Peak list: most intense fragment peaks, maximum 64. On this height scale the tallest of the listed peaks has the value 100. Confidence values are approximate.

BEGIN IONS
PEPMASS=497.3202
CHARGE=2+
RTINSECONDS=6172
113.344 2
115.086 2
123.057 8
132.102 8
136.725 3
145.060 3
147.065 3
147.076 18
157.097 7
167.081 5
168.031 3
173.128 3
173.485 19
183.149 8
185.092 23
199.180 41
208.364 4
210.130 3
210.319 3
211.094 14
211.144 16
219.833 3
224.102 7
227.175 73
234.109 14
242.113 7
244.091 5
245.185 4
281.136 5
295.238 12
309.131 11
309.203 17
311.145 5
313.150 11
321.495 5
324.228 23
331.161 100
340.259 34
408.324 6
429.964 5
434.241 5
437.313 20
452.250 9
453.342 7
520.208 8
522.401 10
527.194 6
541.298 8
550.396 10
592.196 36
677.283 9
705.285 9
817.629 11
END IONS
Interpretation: LLLLPLPSGA
Estimated confidence: confident, 99%
PTMs: none
Elemental formula: C48H84N10O12
Bond coverage: 7 of 9
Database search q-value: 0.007
Protein match: Neuropeptide W (NPW, Q8N729)
Residues the ladder does not order: G9-A10
Fragment annotation: 145.060 internal SG | 147.076 y2 | 157.097 internal PS-CO | 167.081 internal PS-H2O | 183.149 internal LP-CO | 185.092 internal PS | 199.180 a2 | 211.144 internal LP | 224.102 internal PSG-H2O | 227.175 b2 | 234.109 y3 | 242.113 internal PSG | 313.150 y4-H2O | 324.228 internal LLP | 331.161 y4 | 340.259 b3 | 437.313 internal LLLP | 452.250 internal PLPSG | 453.342 b4 | 522.401 a5 | 541.298 y6 | 550.396 b5

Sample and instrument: The sample material stems from Homo sapiens. The sample: run type: fraction series; strain: SK-N-MC expressing HLA-A*02:01; material: cells; health: Ewing sarcoma; treatment: untreated; extract: HLA class I peptides (bb7.2 immunoprecipitation); fraction: 7. The analysis was done without digesting the sample with a protease. Instrument: Orbitrap Fusion.